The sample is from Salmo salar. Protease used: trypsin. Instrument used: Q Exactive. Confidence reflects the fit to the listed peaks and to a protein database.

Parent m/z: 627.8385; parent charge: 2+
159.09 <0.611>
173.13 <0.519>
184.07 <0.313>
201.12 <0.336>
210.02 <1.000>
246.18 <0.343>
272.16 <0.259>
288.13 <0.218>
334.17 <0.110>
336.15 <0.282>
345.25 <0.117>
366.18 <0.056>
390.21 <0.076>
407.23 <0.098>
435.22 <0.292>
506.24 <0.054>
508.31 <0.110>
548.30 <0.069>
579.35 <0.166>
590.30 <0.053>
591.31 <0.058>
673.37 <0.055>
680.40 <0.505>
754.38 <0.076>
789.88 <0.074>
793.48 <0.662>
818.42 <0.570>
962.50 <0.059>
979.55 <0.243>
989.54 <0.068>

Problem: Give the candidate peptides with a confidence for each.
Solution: SSTWLTAYVVK - 99%

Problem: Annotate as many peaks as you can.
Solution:
246.18  y2
345.25  y3
508.31  y4
579.35  y5
680.40  y6
793.48  y7
334.17  internal AYV
336.15  internal TAY
435.22  internal TAYV
159.09  imm. W

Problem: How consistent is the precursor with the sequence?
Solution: The mass error is -2.5 ppm, as the calculated m/z is 627.8401.

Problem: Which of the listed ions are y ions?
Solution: y2, y3, y4, y5, y6 and y7.

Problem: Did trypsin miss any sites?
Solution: No, none.

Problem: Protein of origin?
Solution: Complement C3 (LOC106595495, A0A1S3QRL5), residues 1076 to 1086 (shared; other genes: 3).